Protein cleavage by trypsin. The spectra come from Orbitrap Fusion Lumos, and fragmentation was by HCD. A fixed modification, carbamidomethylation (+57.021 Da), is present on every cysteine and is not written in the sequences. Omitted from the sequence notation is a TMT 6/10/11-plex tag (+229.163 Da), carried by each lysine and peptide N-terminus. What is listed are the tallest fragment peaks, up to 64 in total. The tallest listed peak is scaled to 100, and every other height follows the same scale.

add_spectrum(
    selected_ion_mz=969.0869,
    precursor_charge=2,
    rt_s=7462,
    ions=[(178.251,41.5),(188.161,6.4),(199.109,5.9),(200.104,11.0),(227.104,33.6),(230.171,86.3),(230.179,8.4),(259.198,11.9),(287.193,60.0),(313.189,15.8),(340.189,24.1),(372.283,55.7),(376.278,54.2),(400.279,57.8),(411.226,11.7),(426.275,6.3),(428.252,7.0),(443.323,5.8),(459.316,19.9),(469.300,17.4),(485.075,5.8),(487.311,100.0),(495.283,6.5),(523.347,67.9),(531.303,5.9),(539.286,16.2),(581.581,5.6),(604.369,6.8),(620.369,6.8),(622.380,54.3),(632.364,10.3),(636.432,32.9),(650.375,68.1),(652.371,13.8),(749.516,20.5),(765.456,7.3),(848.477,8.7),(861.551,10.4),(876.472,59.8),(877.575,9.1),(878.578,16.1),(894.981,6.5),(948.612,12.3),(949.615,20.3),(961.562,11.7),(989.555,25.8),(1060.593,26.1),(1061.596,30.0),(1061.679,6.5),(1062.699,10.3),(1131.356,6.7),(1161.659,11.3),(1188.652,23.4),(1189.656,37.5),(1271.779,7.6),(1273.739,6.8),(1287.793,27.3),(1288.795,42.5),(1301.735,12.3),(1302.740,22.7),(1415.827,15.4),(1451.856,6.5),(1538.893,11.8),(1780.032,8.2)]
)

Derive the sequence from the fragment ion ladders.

Precursor neutral mass is 1936.159 Da (m/z 969.0869, charge state 2+).

The y ions, taken from the C-terminus, build up from water plus a proton (19.018):
y1 376.278: +357.260 = K(+229.16)
y2 523.347: +147.069 = F
y3 636.432: +113.085 = L/I
y4 749.516: +113.084 = L/I
y5 877.575: +128.059 = Q
y6 948.612: +71.037 = A
y? 1287.793: +339.181 = an unread stretch
Delta (MH+ - last y): 649.37 = an unread stretch

b ladder as read from the N-terminus, with a proton (1.007) as the base:
b1 287.193: +286.186 = G with the terminal +229.16
b2 400.279: +113.086 = L/I
b3 487.311: +87.032 = S
b4 650.375: +163.064 = Y
b6 876.472: +226.097 = possibly E + P
b7 989.555: +113.083 = L/I
b8 1060.593: +71.038 = A
b9 1188.652: +128.059 = Q
b10 1301.735: +113.083 = L/I
Going from the last b ion to the whole peptide (MH+ minus water): 617.42 = an unread stretch

Reading, N- to C-terminus: GLSY<226.097>LAQLLFK (unresolved stretches are given as masses). Mass does not tell L from I, so L stands for either.

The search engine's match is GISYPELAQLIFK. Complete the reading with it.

226.097: PE, 226.095 by calculation
Whole peptide: calculated 1936.144 Da, measured 1936.159.

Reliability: very high, 99%
Explained peaks: 199.109 int PE-CO | 200.104 int AQ | 227.104 int PE | 230.171 cleaved tag | 259.198 a1 | 287.193 b1 | 313.189 int LAQ | 340.189 int PEL | 372.283 a2 | 376.278 y1 | 400.279 b2 | 411.226 int PELA | 426.275 int LAQL | 459.316 a3 | 469.300 b3-H2O | 487.311 b3 | 523.347 y2 | 539.286 int PELAQ | 622.380 a4 | 632.364 b4-H2O | 636.432 y3 | 650.375 b4 | 652.371 int PELAQL | 749.516 y4 | 848.477 a6 | 876.472 b6 | 877.575 y5 | 948.612 y6 | 961.562 a7 | 989.555 b7 | 1060.593 b8 | 1061.596 b8 isotope | 1188.652 b9 | 1273.739 a10 | 1287.793 y9 | 1288.795 y9 isotope | 1301.735 b10